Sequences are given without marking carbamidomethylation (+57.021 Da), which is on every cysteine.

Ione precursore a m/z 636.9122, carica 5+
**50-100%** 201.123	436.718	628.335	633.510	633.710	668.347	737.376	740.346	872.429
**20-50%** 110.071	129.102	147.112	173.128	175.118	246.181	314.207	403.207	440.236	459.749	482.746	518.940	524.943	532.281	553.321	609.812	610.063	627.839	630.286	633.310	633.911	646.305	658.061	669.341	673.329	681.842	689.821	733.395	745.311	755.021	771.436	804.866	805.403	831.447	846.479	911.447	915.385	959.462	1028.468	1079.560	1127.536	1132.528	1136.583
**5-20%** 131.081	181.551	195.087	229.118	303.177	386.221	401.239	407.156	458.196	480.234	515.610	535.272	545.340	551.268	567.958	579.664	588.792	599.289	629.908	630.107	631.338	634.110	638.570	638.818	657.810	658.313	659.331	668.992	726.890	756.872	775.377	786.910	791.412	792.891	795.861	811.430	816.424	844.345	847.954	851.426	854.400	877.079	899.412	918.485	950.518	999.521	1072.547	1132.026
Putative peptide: SAAREDDSIRPFKVETSDEEIHDLHQR
Est. probability: 0.99
Modified residues: none
Molecular formula: C133H210N42O49
Error: +0.5 ppm
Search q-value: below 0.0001
Organism: Homo sapiens
Stretches of unproven order: S1-D6, S8-R10, P11-F12
Explained peaks:
175.118: y1
303.177: y2
440.236: y3
553.321: y4
668.347: y5
805.403: y6
403.207: y6^2+
918.485: y7
459.749: y7^2+
588.792: y9^2+
646.305: y10^2+
689.821: y11^2+
740.346: y12^2+
804.866: y13^2+
854.400: y14^2+
630.286: b6
745.311: b7
551.268: b10^2+
673.329: b12^2+
737.376: b13^2+
786.910: b14^2+
524.943: b14^3+
851.426: b15^2+
567.958: b15^3+
668.992: b18^3+
1132.026: b20^2+
755.021: b20^3+
795.861: y13-18^2+
131.081: a2
633.310: p-18^5+
633.510: p-17^5+
110.071: immonium H
633.710: p-17^5+ iso1
633.911: p-17^5+ iso2
634.110: p-17^5+ iso3
1132.528: b20^2+ iso1
Further peaks fit a co-eluting peptide: HGEIDYEAIVK, charge 2, m/z 637.32; its peaks: y1 147.112, b2 195.087, y2 246.181, b7 844.345, b8 915.385, y8 950.518, b9 1028.468, y9 1079.560, b10 1127.536, y10 1136.583

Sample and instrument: The study's record names Escherichia coli and Homo sapiens. Sample conditions: strain: A549; material: cells; treatment: 4% formaldehyde fixation; dose: 1 mM labeling reagent; time: 30 min labeling; medium: Ham's F-12K with 10% FBS. The digestion used trypsin. Instrument = Orbitrap Eclipse; fragmentation = HCD.